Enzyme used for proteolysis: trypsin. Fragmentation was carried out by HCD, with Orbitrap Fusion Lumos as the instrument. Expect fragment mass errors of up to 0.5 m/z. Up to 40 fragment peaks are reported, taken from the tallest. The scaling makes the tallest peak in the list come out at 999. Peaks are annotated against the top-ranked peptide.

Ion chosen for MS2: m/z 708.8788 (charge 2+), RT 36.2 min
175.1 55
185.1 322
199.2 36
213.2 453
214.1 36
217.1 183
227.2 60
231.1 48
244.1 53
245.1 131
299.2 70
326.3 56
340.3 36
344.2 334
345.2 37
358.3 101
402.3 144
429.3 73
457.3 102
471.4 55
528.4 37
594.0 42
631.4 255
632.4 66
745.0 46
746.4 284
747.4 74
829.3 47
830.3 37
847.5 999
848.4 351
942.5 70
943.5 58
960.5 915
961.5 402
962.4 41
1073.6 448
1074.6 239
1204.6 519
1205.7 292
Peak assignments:
ion	m/z
y1 +R	175.1
y3 +NI	402.3
y5 +ND	631.4
y6 +D	746.4
y7 +T	847.5
y8 +L	960.5
y9 +L	1073.6
y10 +M	1204.6
b2 +LV	213.2
b3 +M	344.2
b4 +L	457.3
y8-H2O	942.5
y9-H2O++	528.4
y10-H2O++	594.0
b3-H2O	326.3
a2	185.1
a4	429.3
y5 iso1	632.4
y6 iso1	747.4
y7 iso1	848.4
y8 iso1	961.5
y9 iso1	1074.6
y10 iso1	1205.7
Ranking:
#1 LVMLLTDNDNIR | 99%
Chemical formula: C60H105N17O20S
Calculated monoisotopic mass: 1415.7442 Da
Precursor error: -0.8 ppm
Explained intensity: 86%
Bonds covered: 8 of 11
Measured neutral mass: 1415.743 Da